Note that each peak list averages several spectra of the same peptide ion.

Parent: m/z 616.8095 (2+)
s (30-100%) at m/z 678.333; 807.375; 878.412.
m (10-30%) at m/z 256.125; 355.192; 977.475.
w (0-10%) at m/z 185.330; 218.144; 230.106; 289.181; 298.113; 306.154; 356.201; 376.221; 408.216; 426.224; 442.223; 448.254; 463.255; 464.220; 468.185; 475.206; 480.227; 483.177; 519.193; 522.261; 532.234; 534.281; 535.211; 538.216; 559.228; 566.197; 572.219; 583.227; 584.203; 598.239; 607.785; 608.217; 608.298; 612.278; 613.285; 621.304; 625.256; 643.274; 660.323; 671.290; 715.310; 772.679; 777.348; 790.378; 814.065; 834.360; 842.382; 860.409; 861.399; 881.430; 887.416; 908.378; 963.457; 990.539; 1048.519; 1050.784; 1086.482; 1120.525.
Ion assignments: 218.144 (y2+); 289.181 (y3+); 376.221 (y4+); 463.255 (y5+); 534.281 (y6+); 621.304 (y7+); 678.333 (y8+); 807.375 (y9+); 878.412 (y10+); 977.475 (y11+); 1048.519 (y12+); 256.125 (b3+); 355.192 (b4+); 426.224 (b5+); 612.278 (b7+); 1086.482 (b13+); 660.323 (y8-H2O+); 860.409 (y10-H2O+); 861.399 (y10-NH3+); 480.227 (y11-H2O++); 408.216 (b5-H2O+); 607.785 (precursor-H2O++); 608.298 (precursor-NH3++); 230.106 (internal SAA); 356.201 (b4+ 13C)
First choice: [Acetyl]-AAAVAEGSASSAAK (confident, 99%)
Modifications: acetylation on the N-terminus
Theoretical neutral mass: 1231.6044 Da
Intensity explained: 72%
Cleavages seen: 12 of 13
Order taken from the database: A1-A2

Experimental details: The sample derives from Zea mays. Fragmentation was done with CID.